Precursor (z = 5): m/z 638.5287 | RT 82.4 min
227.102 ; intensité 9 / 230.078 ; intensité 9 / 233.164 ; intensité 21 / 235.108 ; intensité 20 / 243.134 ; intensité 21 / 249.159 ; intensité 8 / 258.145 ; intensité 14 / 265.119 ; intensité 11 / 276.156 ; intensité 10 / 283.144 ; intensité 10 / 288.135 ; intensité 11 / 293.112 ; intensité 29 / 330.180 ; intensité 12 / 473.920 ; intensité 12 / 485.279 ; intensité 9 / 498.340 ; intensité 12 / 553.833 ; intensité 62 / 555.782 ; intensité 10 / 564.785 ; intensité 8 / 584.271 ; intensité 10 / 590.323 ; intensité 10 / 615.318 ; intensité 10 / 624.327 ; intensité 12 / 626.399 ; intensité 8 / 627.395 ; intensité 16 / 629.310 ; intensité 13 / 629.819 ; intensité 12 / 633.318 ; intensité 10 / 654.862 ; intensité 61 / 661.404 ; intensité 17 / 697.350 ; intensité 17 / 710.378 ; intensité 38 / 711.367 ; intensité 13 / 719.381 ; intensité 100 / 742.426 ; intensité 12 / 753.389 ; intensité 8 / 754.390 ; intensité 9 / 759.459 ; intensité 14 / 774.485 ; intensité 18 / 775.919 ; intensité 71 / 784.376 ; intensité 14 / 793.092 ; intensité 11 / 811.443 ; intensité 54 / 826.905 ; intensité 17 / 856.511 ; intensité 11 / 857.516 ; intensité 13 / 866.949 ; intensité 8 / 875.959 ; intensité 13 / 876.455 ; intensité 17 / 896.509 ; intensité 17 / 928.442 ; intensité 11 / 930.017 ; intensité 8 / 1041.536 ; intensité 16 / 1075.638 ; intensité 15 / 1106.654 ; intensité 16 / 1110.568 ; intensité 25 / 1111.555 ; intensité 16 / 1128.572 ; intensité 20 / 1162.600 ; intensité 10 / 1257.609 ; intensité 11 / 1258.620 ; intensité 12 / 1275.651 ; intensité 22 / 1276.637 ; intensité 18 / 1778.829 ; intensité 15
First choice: FSLLSQHDISFYEALESDPLHKELLEK
Chance of being right: 99%
Modified residues: none
Precursor mass error: -0.2 ppm
Share of listed intensity explained: 69%
Protein match: 2',5'-phosphodiesterase 12 (PDE12, Q6L8Q7)
Location: 391-417
Species: Homo sapiens
Residues the ladder does not order: F1-S2, L3-D8, S17-D18, P19-L20, K22-L25, E26-K27
Peak annotations: b2+ at 235.108; internal LE at 243.134; y2-H2O+ at 258.145; internal YE-CO at 265.119; y2+ at 276.156; internal YE at 293.112; b3-H2O+ at 330.180; y9++ at 553.833; b10-H2O++ at 555.782; b10++ at 564.785; b11-H2O++ at 629.310; b11-NH3++ at 629.819; y11++ at 654.862; y12-H2O++ at 710.378; y12++ at 719.381; y6-NH3+ at 742.426; y19+++ at 754.390; y6+ at 759.459; y13++ at 775.919; b13++ at 784.376; y14++ at 811.443; y15-H2O++ at 866.949; y15++ at 875.959; y15++ isotope at 876.455; y7+ at 896.509; b8+ at 928.442; b9+ at 1041.536; y9+ at 1106.654; b10-H2O+ at 1110.568; b10-NH3+ at 1111.555; b10+ at 1128.572; b11-H2O+ at 1257.609; b11-NH3+ at 1258.620; b11+ at 1275.651

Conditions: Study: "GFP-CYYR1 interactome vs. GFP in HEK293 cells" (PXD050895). The sample was obtained from Homo sapiens. Sample details: strain: HEK293; material: cell lysate; extract: GFP-Trap affinity pull-down. Protein digestion was performed with trypsin. The fragmentation method was HCD, and the measurements were made on Q Exactive HF-X.